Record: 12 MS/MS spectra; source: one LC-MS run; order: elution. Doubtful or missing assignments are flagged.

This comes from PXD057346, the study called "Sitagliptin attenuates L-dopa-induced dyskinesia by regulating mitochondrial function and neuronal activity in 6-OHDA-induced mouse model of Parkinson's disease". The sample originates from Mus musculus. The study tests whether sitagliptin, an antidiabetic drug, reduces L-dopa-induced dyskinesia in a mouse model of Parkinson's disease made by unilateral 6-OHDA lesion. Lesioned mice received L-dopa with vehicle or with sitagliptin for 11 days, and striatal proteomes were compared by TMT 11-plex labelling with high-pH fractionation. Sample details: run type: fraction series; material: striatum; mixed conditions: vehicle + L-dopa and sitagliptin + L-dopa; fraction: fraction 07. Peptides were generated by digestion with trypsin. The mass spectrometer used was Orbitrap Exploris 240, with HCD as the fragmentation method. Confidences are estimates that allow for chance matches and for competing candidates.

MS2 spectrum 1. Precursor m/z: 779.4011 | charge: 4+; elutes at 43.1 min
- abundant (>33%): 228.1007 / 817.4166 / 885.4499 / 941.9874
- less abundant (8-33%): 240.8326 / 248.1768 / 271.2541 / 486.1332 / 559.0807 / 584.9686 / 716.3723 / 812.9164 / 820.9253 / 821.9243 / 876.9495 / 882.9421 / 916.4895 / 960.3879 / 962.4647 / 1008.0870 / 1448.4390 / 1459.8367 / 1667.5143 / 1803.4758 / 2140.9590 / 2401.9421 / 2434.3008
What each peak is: 716.3723: y6; 817.4166: y7 +T; 916.4895: y8 +V; 885.4499: b11++; 941.9874: b12++ +I; 812.9164: b10-NH3++
Candidate peptides: {"[TMT6plex]-SQHQTK[TMT6plex]EEQSQITSQVTGQIGWR": "60%", "none of these": "40%"}

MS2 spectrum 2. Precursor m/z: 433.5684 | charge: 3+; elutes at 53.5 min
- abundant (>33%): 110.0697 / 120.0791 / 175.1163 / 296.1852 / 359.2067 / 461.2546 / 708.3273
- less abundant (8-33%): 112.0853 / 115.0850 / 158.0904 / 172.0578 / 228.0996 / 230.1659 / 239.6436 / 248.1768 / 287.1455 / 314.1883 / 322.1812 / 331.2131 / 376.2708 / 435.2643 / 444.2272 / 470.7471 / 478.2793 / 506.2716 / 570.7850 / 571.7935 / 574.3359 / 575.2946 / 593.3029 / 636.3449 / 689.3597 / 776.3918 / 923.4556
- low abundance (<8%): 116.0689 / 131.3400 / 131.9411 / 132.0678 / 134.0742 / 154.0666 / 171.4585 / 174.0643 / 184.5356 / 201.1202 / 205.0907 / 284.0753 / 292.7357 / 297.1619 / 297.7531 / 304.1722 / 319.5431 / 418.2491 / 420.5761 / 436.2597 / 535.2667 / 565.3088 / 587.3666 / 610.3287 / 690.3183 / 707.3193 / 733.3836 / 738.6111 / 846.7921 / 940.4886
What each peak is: 175.1163: y1 +R; 478.2793: y3 +FR; 239.6436: y3++; 296.1852: y4++ +I; 940.4886: y7 +FSD; 470.7471: y7++; 359.2067: b1 +[TMT6plex]-E; 506.2716: b2 +F; 593.3029: b3 +S; 708.3273: b4 +D; 158.0904: y1-NH3; 314.1883: y2-NH3; 461.2546: y3-NH3; 574.3359: y4-NH3; 689.3597: y5-NH3; 776.3918: y6-NH3; 923.4556: y7-NH3; 575.2946: b3-H2O; 690.3183: b4-H2O; 331.2131: a1; 565.3088: a3; 304.1722: internal FR; 112.0853: imm. R-NH3; 120.0791: imm. F; 230.1659: tag ion
Candidate peptides: {"[TMT6plex]-EFSDIFRR": "99%"}

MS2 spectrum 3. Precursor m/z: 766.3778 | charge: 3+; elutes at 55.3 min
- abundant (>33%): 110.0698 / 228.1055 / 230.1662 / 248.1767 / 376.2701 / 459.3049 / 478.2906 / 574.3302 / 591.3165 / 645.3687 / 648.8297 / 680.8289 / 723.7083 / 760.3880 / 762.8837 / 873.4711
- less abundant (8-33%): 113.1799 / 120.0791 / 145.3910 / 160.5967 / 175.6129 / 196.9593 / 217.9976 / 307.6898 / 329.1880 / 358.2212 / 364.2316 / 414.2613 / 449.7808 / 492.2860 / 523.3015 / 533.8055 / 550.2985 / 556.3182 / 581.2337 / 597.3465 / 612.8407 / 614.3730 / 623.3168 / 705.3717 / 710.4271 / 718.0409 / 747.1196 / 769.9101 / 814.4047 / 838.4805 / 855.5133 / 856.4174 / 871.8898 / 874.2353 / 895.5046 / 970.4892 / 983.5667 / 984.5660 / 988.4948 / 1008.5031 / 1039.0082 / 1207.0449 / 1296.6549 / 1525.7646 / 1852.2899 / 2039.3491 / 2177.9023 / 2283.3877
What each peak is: 376.2701: y1 +K[TMT6plex]; 523.3015: y2 +M[Oxidation]; 614.3730: b3 +[TMT6plex]-LRD; 307.6898: b3++; 364.2316: b4++ +L; 855.5133: b5 +Q; 983.5667: b7 +GA; 492.2860: b7++; 623.3168: b9++ +M[Oxidation]D; 680.8289: b10++ +D; 459.3049: y2-CH4SO; 574.3302: y3-CH4SO; 645.3687: y4-CH4SO; 760.3880: y5-CH4SO; 873.4711: y6-CH4SO; 988.4948: y7-CH4SO; 597.3465: b3-NH3; 710.4271: b4-NH3; 838.4805: b5-NH3; 895.5046: b6-NH3; 1296.6549: b10-CH4SO; 230.1662: tag ion; 984.5660: b7 13C
Candidate peptides: {"[TMT6plex]-LRDLQGAM[Oxidation]DDLDADM[Oxidation]K[TMT6plex]": "99%"}

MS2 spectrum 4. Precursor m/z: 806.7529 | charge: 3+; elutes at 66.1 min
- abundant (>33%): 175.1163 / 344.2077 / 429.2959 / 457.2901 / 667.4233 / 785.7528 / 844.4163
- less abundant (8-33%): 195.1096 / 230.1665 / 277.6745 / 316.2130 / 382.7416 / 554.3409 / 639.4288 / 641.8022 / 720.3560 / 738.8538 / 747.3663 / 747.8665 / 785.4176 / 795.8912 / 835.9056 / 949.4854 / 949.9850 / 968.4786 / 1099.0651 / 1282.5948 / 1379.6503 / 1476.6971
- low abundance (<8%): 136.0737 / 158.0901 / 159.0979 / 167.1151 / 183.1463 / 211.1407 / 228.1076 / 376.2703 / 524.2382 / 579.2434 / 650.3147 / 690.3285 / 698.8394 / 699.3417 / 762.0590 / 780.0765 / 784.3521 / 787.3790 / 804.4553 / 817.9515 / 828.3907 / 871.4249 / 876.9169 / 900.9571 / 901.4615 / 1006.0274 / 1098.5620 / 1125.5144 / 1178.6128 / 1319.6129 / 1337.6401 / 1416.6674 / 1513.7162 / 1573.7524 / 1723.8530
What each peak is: 175.1163: y1 +R; 524.2382: y4 +AYD; 784.3521: y6 +LM[Oxidation]; 344.2077: b1 +[TMT6plex]-N; 457.2901: b2 +L; 554.3409: b3 +P; 667.4233: b4 +L; 817.9515: b14++; 158.0901: y1-NH3; 720.3560: y6-CH4SO; 316.2130: a1; 429.2959: a2; 639.4288: a4; 785.4176: precursor-CH4SO+++; 167.1151: internal PP-CO; 183.1463: internal LP-CO; 195.1096: internal PP; 211.1407: internal LP; 136.0737: imm. Y; 230.1665: tag ion; 785.7528: precursor-CH4SO+++ 13C
Candidate peptides: {"[TMT6plex]-NLPLPPPPPPRGGDLM[Oxidation]AYDR": "90%"}

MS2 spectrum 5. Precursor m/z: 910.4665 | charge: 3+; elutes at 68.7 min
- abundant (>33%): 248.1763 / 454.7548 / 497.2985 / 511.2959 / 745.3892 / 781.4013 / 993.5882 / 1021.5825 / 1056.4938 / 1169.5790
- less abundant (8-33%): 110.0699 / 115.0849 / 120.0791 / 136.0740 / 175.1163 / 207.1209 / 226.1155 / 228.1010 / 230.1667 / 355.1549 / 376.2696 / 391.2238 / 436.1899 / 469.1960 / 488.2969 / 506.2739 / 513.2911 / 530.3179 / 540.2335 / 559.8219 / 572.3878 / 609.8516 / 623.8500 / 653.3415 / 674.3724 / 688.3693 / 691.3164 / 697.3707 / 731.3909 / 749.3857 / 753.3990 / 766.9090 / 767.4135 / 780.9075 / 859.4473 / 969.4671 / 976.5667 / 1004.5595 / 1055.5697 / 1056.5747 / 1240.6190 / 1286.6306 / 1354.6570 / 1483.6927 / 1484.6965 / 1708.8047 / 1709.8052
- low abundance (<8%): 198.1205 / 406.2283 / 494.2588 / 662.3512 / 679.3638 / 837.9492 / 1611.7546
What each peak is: 175.1163: y1 +R; 436.1899: y3 +TC[Carbamidomethyl]; 662.3512: y5 +LL; 749.3857: y6 +S; 969.4671: y8 +GY; 1056.4938: y9 +S; 1169.5790: y10 +I; 1240.6190: y11 +A; 1354.6570: y12 +N; 1483.6927: y13 +E; 1611.7546: y14 +Q; 1708.8047: y15 +P; 530.3179: b3 +[TMT6plex]-SGR; 406.2283: b6++ +PSP; 454.7548: b7++ +P; 1021.5825: b8 +I; 511.2959: b8++; 559.8219: b9++ +P; 623.8500: b10++ +Q; 688.3693: b11++ +E; 745.3892: b12++ +N; 780.9075: b13++ +A; 513.2911: b3-NH3; 697.3707: b5-NH3; 1004.5595: b8-NH3; 679.3638: b11-H2O++; 993.5882: a8; 198.1205: internal PQ-CO; 226.1155: internal PQ; 355.1549: internal PQE; 469.1960: internal PQEN; 540.2335: internal PQENA; 136.0740: imm. Y; 230.1667: tag ion; 1484.6965: y13 13C; 1709.8052: y15 13C
Candidate peptides: {"[TMT6plex]-SGRPSPPIPQENAISGYSLLTC[Carbamidomethyl]R": "99%"}

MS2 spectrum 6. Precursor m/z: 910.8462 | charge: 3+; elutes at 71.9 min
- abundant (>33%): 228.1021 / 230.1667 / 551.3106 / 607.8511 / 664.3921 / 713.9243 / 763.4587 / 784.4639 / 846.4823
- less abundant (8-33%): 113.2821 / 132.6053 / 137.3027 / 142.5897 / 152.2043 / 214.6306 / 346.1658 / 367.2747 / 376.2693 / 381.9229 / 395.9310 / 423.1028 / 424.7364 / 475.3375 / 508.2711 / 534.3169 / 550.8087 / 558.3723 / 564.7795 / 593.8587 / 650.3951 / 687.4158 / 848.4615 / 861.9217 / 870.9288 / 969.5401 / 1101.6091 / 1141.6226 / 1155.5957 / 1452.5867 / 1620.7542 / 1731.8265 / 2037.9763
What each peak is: 376.2693: y1 +K[TMT6plex]; 475.3375: y2 +V; 848.4615: y5 +PEM[Oxidation]; 424.7364: y5++; 1101.6091: b6; 551.3106: b6++; 607.8511: b7++ +I; 664.3921: b8++ +L; 713.9243: b9++ +V; 763.4587: b10++ +V; 558.3723: y3-CH4SO; 687.4158: y4-CH4SO; 784.4639: y5-CH4SO; 969.5401: y7-CH4SO; 508.2711: y7-H2O++; 1141.6226: y9-CH4SO; 230.1667: tag ion
Candidate peptides: {"[TMT6plex]-EVNK[TMT6plex]GDILVVATGQPEM[Oxidation]VK[TMT6plex]": "90%"}

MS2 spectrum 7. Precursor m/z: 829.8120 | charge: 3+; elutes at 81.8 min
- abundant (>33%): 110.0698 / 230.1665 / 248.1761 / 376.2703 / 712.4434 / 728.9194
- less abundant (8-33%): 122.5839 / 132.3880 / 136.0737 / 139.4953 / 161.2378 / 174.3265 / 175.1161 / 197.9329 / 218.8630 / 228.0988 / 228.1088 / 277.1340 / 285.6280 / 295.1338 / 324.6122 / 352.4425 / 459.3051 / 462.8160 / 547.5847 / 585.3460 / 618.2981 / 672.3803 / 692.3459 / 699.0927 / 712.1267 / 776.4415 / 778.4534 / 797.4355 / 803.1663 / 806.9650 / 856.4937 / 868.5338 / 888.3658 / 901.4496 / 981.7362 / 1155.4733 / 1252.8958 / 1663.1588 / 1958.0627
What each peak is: 376.2703: y1 +K[TMT6plex]; 776.4415: y5; 618.2981: b3 +[TMT6plex]-SWD; 672.3803: b8++; 728.9194: b9++ +L; 778.4534: b10++ +V; 806.9650: b11++ +G; 856.4937: b12++ +V; 712.4434: y5-CH4SO; 868.5338: y7-CH4SO; 230.1665: tag ion
Candidate peptides: {"[TMT6plex]-SWDTK[TMT6plex]PGLLVGVPGM[Oxidation]VK[TMT6plex]": "90%"}

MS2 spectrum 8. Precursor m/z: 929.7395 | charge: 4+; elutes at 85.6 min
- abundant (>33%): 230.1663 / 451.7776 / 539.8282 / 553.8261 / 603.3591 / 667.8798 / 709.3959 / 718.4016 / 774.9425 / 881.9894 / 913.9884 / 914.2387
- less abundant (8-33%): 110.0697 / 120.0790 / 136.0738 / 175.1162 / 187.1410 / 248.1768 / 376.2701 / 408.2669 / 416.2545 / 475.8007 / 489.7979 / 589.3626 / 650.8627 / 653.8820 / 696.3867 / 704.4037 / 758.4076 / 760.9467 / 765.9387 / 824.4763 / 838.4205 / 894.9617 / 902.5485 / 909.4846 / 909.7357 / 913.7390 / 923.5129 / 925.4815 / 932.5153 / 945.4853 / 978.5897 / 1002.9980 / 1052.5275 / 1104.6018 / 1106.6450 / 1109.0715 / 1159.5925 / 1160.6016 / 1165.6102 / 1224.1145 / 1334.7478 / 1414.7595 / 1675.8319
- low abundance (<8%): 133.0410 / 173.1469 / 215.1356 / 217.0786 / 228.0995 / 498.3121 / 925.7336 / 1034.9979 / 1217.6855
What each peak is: 175.1162: y1 +R; 416.2545: y3 +QL; 902.5485: y5 +K[TMT6plex]E; 451.7776: y5++; 1104.6018: y7 +SD; 1217.6855: y8 +L; 1034.9979: y15++; 408.2669: b3++ +[TMT6plex]-VK[TMT6plex]E; 978.5897: b4 +Y; 489.7979: b4++; 1106.6450: b5 +Q; 553.8261: b5++; 603.3591: b6++ +V; 1334.7478: b7 +E; 667.8798: b7++; 718.4016: b8++ +T; 774.9425: b9++ +I; 824.4763: b10++ +V; 881.9894: b11++ +D; 932.5153: b12++ +T; 1414.7595: y10-CH4SO; 1675.8319: y12-CH4SO; 1002.9980: y15-CH4SO++; 709.3959: b8-H2O++; 765.9387: b9-H2O++; 923.5129: b12-H2O++; 913.7390: precursor-CH4SO++++; 925.4815: precursor-NH3++++; 187.1410: internal TI-CO; 215.1356: internal TI; 217.0786: internal DT; 133.0410: imm. C(cam); 136.0738: imm. Y; 230.1663: tag ion; 913.9884: precursor-CH4SO++++ 13C; 914.2387: precursor-CH4SO++++ 13C2; 925.7336: precursor-NH3++++ 13C
Candidate peptides: {"[TMT6plex]-VK[TMT6plex]EYQVETIVDTLC[Carbamidomethyl]TNM[Oxidation]LSDK[TMT6plex]EQLR": "99%"}

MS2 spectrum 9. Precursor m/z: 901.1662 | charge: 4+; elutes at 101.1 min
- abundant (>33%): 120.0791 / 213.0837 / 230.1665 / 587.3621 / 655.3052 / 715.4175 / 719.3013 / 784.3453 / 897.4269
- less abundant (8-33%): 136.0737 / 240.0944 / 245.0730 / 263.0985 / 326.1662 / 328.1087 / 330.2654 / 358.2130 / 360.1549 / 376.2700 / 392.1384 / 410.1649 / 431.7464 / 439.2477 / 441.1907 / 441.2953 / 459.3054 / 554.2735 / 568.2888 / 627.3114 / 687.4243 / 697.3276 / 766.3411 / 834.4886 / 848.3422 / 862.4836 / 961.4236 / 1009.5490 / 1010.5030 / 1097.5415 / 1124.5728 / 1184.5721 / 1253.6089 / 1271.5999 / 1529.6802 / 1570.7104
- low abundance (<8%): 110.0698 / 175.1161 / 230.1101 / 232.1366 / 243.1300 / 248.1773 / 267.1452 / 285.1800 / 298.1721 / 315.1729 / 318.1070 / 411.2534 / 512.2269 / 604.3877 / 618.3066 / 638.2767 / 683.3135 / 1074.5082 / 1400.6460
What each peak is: 175.1161: y1 +R; 232.1366: y2 +G; 719.3013: y6; 360.1549: y6++; 848.3422: y7 +E; 961.4236: y8 +L; 1074.5082: y9 +L; 315.1729: y3-CH4SO; 655.3052: y6-CH4SO; 784.3453: y7-CH4SO; 897.4269: y8-CH4SO; 1010.5030: y9-CH4SO; 1097.5415: y10-CH4SO; 1184.5721: y11-CH4SO; 1271.5999: y12-CH4SO; 1400.6460: y13-CH4SO; 1529.6802: y14-CH4SO; 318.1070: internal MAD; 326.1662: internal PDL; 328.1087: internal DPD; 392.1384: internal FDE; 410.1649: internal FFD; 439.2477: internal PDLL; 441.1907: internal DPDL; 568.2888: internal PDLLE; 697.3276: internal PDLLEE; 120.0791: imm. F; 230.1665: tag ion
Candidate peptides: {"[TMT6plex]-TQQFFDEQMADPDLLEESSSLLEPNEM[Oxidation]GR": "90%"}

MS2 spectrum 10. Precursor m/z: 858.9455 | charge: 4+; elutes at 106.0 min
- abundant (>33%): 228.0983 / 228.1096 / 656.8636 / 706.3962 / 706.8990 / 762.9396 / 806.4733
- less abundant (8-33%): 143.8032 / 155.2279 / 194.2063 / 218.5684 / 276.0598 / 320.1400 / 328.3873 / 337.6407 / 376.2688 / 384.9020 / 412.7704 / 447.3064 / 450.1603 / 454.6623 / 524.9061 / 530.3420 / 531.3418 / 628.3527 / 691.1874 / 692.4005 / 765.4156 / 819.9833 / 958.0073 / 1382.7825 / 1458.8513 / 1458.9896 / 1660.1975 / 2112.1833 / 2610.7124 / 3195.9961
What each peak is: 376.2688: y1 +K[TMT6plex]; 447.3064: y2 +A; 628.3527: b10++; 656.8636: b11++ +G; 706.3962: b12++ +V; 762.9396: b13++ +I; 530.3420: y3-CH4SO; 706.8990: b12++ 13C
Candidate peptides: {"[TMT6plex]-LGRPSLSSEVGVIIC[Carbamidomethyl]DISNPASLDEM[Oxidation]AK[TMT6plex]": "60%", "none of these": "40%"}

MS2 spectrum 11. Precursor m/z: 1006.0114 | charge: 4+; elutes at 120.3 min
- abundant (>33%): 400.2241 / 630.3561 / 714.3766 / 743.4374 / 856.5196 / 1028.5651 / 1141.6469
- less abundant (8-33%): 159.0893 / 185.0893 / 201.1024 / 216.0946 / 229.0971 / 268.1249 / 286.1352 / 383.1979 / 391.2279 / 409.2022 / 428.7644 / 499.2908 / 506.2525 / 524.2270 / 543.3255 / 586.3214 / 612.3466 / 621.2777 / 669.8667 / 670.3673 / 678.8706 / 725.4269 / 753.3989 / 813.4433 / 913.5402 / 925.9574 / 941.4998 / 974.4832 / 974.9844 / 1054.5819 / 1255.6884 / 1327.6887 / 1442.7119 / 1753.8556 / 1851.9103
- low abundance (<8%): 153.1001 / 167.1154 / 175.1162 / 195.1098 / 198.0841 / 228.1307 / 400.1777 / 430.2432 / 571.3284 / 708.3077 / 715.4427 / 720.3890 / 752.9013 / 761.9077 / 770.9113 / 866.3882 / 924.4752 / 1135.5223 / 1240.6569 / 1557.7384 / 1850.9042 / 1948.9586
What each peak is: 175.1162: y1 +R; 400.2241: y4 +PAG; 499.2908: y5 +V; 586.3214: y6 +S; 714.3766: y7 +Q; 813.4433: y8 +V; 941.4998: y9 +Q; 1054.5819: y10 +L; 1240.6569: y11 +W; 1327.6887: y12 +S; 1442.7119: y13 +D; 1557.7384: y14 +D; 1753.8556: y16 +PV; 1850.9042: y17 +P; 925.9574: y17++; 974.4832: y18++ +P; 430.2432: b2 +[TMT6plex]-EA; 543.3255: b3 +L; 630.3561: b4 +S; 743.4374: b5 +I; 856.5196: b6 +I; 913.5402: b7 +G; 1028.5651: b8 +D; 1141.6469: b9 +I; 1255.6884: b10 +N; 383.1979: y4-NH3; 924.4752: y9-NH3; 612.3466: b4-H2O; 725.4269: b5-H2O; 715.4427: a5; 167.1154: internal PP-CO; 195.1098: internal PP; 198.0841: internal NT-H2O; 201.1024: internal PM-CO; 216.0946: internal NT; 228.1307: internal IN; 229.0971: internal PM; 286.1352: internal IGD; 391.2279: internal PPPV; 400.1777: internal GDIN; 409.2022: internal PPVD; 506.2525: internal PPPVD; 524.2270: internal PPVDD; 621.2777: internal PPPVDD; 159.0893: imm. W; 974.9844: y18++ 13C; 1851.9103: y17 13C
Candidate peptides: {"[TMT6plex]-EALSIIGDINTTTVSTPMPPPVDDSWLQVQSVPAGR": "99%"}

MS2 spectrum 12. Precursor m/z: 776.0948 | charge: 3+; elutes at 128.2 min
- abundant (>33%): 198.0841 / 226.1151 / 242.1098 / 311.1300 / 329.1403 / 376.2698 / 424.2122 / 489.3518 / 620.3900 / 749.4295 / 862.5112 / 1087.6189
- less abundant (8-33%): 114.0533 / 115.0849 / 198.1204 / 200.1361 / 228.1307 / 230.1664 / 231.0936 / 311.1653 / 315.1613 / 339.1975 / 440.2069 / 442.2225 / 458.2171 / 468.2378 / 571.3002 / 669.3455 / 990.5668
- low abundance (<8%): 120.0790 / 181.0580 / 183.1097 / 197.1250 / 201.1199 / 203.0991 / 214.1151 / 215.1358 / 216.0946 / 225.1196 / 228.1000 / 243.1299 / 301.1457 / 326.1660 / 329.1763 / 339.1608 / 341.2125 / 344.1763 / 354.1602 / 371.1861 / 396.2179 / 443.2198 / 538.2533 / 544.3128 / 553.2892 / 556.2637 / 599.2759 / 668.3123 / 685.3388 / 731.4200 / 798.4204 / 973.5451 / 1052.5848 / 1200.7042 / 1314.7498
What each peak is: 376.2698: y1 +K[TMT6plex]; 489.3518: y2 +L; 620.3900: y3 +M; 749.4295: y4 +E; 862.5112: y5 +L; 990.5668: y6 +Q; 1087.6189: y7 +P; 544.3128: y7++; 1200.7042: y8 +L; 1314.7498: y9 +N; 114.0533: b1 +[Acetyl]-A; 242.1098: b2 +Q; 329.1403: b3 +S; 442.2225: b4 +I; 556.2637: b5 +N; 669.3455: b6 +I; 731.4200: y4-H2O; 973.5451: y6-NH3; 311.1300: b3-H2O; 424.2122: b4-H2O; 538.2533: b5-H2O; 214.1151: a2; 301.1457: a3; 183.1097: internal SI-H2O; 197.1250: internal IT-H2O; 198.0841: internal QS-H2O; 198.1204: internal PQ-CO; 200.1361: internal IN-CO; 201.1199: internal SI; 203.0991: internal TE-CO; 215.1358: internal IT; 216.0946: internal QS; 225.1196: internal EL-H2O; 226.1151: internal PQ; 228.1307: internal IN; 231.0936: internal TE; 243.1299: internal EL; 311.1653: internal QSI-H2O; 315.1613: internal SIN; 326.1660: internal ITE-H2O; 329.1763: internal QSI; 339.1975: internal LPQ; 341.2125: internal INI; 344.1763: internal ITE; 371.1861: internal QLE; 443.2198: internal QSIN; 458.2171: internal NITE; 468.2378: internal PQLE; 599.2759: internal PQLEM; 230.1664: tag ion
Candidate peptides: {"[Acetyl]-AQSINITELNLPQLEMLK[TMT6plex]": "99%"}